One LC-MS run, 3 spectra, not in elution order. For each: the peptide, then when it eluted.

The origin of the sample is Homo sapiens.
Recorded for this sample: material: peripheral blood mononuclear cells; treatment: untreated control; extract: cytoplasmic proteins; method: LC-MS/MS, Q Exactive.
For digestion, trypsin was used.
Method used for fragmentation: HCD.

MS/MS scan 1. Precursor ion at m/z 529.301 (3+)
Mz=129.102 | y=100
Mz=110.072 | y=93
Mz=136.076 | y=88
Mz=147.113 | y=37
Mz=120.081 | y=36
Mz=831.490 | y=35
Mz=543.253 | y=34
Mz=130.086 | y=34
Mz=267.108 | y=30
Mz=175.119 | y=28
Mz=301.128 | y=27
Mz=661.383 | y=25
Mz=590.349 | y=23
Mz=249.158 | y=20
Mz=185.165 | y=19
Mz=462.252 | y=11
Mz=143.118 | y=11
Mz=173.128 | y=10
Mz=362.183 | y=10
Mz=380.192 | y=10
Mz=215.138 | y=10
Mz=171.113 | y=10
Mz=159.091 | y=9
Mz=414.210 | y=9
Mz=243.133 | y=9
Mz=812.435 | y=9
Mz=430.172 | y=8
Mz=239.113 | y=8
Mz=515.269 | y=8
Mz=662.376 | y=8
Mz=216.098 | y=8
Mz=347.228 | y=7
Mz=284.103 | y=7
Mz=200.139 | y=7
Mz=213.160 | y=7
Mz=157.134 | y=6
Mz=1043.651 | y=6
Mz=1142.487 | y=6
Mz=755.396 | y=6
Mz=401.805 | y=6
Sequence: LYHELVGLAKDSLK
Match probability: 99%
Competing matches: none in contention
Matched peaks: 110.07 H immonium, 129.10 y1-H2O, 130.09 y1-NH3, 136.08 Y immonium, 143.12 int GL-CO, 147.11 y1, 171.11 int GL, 185.17 int LV-CO, 200.14 int AK, 213.16 int LV, 215.14 int EL-CO, 239.11 int HE-CO, 243.13 int EL, 249.16 a2, 267.11 int HE, 301.13 int YH, 347.23 y3, 362.18 int HEL-H2O, 380.19 int HEL, 414.21 b3, 430.17 int YHE, 462.25 y4, 543.25 b4, 590.35 y5, 661.38 y6, 755.40 b6, 812.44 b7, 831.49 y8, 1043.65 y10
Retention time: 110.3 min

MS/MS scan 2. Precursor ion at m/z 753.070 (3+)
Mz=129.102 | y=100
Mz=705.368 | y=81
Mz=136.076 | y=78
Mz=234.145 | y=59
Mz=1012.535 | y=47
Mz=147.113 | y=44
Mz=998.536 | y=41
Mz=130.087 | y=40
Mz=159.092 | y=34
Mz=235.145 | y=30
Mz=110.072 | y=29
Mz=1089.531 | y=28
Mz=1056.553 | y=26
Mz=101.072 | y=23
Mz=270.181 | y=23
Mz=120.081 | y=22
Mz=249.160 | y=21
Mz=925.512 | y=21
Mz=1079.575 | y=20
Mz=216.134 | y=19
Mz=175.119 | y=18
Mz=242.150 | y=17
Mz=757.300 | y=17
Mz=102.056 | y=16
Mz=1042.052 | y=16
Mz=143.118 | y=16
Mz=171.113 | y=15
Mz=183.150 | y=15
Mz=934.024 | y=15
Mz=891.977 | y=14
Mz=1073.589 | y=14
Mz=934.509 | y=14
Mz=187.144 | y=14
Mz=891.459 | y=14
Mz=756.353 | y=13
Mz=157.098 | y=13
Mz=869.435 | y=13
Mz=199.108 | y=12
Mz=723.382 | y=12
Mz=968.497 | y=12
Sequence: VGLLQREEMQAQLRELESK
Match probability: 99%
Competing matches: none in contention
Matched peaks: 101.07 Q immonium, 102.06 E immonium, 129.10 a2, 130.09 y1-NH3, 143.12 int GL-CO, 147.11 y1, 157.10 b2, 171.11 int GL, 216.13 y2-H2O, 234.15 y2, 242.15 int LQ, 270.18 b3, 925.51 b8, 1012.54 b17²⁺, 1042.05 y17-H2O²⁺, 1056.55 b9, 1073.59 y9, 1079.58 y18²⁺
Retention time: 134.6 min

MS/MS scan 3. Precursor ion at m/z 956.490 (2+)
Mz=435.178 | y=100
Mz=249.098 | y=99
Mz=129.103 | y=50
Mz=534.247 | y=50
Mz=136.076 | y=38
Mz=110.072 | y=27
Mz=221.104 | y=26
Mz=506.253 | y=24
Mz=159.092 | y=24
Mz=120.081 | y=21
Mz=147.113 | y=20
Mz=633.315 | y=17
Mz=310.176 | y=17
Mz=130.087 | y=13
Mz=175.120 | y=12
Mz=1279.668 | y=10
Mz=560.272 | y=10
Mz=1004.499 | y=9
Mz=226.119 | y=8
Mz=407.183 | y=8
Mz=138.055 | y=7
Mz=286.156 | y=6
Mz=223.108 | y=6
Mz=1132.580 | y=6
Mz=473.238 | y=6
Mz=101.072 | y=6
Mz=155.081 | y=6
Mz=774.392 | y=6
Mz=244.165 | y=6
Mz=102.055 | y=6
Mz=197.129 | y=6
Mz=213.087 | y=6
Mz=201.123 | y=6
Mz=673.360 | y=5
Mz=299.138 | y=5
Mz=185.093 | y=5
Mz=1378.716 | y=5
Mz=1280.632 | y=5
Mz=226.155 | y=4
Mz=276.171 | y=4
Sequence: (-17.03)-QHWVVFKETTLSYYK
Match probability: 99%
Competing matches: none in contention
Matched peaks: 101.07 Q immonium, 102.06 E immonium, 110.07 H immonium, 120.08 F immonium, 129.10 y1-H2O, 130.09 y1-NH3, 136.08 Y immonium, 147.11 y1, 159.09 W immonium, 201.12 int LS, 221.10 a2, 249.10 b2, 276.17 int FK, 286.16 int WV, 310.18 y2, 407.18 a3, 435.18 b3, 473.24 y3, 506.25 a4, 534.25 b4, 560.27 y4, 633.32 b5, 673.36 y5, 774.39 y6, 1004.50 y8, 1132.58 y9, 1279.67 y10, 1378.72 y11
Retention time: 162.0 min